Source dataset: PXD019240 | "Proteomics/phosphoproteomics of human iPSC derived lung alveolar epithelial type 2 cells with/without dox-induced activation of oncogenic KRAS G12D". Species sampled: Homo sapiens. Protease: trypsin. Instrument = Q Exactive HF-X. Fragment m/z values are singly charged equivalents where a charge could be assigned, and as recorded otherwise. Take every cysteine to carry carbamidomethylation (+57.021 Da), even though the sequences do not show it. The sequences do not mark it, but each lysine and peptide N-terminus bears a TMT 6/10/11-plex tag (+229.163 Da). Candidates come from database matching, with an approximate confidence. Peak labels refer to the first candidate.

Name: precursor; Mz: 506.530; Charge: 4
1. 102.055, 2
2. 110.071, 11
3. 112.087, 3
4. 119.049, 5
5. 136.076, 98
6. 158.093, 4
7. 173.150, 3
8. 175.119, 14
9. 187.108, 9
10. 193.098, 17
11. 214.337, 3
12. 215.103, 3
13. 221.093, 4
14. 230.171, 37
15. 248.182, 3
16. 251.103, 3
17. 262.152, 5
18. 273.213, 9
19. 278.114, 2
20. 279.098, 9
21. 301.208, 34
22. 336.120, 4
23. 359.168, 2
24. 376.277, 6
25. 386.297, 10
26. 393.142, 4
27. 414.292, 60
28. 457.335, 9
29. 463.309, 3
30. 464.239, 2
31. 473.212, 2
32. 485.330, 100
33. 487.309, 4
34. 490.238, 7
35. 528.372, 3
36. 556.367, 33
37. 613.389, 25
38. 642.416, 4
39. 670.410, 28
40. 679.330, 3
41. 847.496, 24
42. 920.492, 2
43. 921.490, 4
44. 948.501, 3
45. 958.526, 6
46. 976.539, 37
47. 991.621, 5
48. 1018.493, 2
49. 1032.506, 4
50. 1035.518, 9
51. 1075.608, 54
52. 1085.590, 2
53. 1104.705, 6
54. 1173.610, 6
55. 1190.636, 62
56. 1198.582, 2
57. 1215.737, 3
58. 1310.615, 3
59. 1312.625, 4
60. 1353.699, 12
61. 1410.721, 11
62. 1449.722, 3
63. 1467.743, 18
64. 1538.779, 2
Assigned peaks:
- y1 +R, 175.119
- y2 +S, 262.152
- y4 +NN, 490.238
- y5 +K, 847.496
- y6 +E, 976.539
- y7 +V, 1075.608
- y8 +D, 1190.636
- y9 +Y, 1353.699
- y10 +G, 1410.721
- y11 +G, 1467.743
- y12 +A, 1538.779
- b1 +A, 301.208
- b2 +L, 414.292
- b3 +A, 485.330
- b4 +A, 556.367
- b5 +G, 613.389
- b6 +G, 670.410
- b8 +YD, 948.501
- y1-17, 158.093
- y3-17, 359.168
- y4-17, 473.212
- y6-18, 958.526
- y8-17, 1173.610
- y11-18, 1449.722
- a1, 273.213
- a2, 386.297
- a3, 457.335
- a4, 528.372
- a6, 642.416
- internal DV-28, 187.108
- internal GY-28, 193.098
- internal DV, 215.103
- internal GY, 221.093
- internal YD-28, 251.103
- internal GGY, 278.114
- internal YD, 279.098
- internal GYD, 336.120
- internal GGYD, 393.142
- internal EK, 487.309
- imm(E), 102.055
- imm(R-17), 112.087
- imm(Y), 136.076
- cleaved tag, 230.171
Rank 1: ALAAGGYDVEKNNSR
ID confidence: confident
PTMs: only the fixed ones; Chemical formula: C81[13C]8H145N23[15N]2O28; Calculated mass: 2022.0900 Da; Intensity explained: 90%; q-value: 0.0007; Organism: Homo sapiens; Stretches of unproven order: none